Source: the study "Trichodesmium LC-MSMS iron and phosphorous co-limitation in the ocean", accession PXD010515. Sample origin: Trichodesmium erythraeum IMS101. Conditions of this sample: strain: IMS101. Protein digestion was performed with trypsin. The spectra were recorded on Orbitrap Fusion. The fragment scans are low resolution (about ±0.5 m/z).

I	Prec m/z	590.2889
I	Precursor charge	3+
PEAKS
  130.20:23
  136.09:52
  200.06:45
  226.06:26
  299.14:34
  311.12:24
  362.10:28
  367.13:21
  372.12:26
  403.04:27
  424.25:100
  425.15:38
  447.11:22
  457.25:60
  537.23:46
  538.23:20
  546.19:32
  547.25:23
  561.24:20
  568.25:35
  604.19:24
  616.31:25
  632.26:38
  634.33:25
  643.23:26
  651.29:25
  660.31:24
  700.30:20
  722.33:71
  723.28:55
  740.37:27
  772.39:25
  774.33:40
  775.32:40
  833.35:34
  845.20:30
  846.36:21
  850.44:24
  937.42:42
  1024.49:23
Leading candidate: AQVM[Oxidation]DALSSQANIGGYK (high)
Mods: oxidation on M4
Calculated mass: 1767.8461 Da
Precursor error: -0.7 ppm
Cleavages seen: 12 of 16
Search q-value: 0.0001
From protein: NAD(P) transhydrogenase subunit alpha part 1 (Tery_4705, Q10VQ6)
Protein's organism: Trichodesmium erythraeum
Precursor neutral mass: 1767.845 Da
Order not shown by the fragments: A1-Q2, M4-D5, G15-K17
Fragment annotation:
m/z 136.09: imm Y
m/z 200.06: b2
m/z 299.14: b3
m/z 362.10: y7^2+
m/z 367.13: y3
m/z 424.25: y4
m/z 425.15: y4 isotope
m/z 537.23: y5
m/z 538.23: y5 isotope
m/z 561.24: b5
m/z 604.19: a6
m/z 632.26: b6
m/z 634.33: y6-NH3
m/z 651.29: y6
m/z 722.33: y7
m/z 850.44: y8
m/z 937.42: y9
m/z 1024.49: y10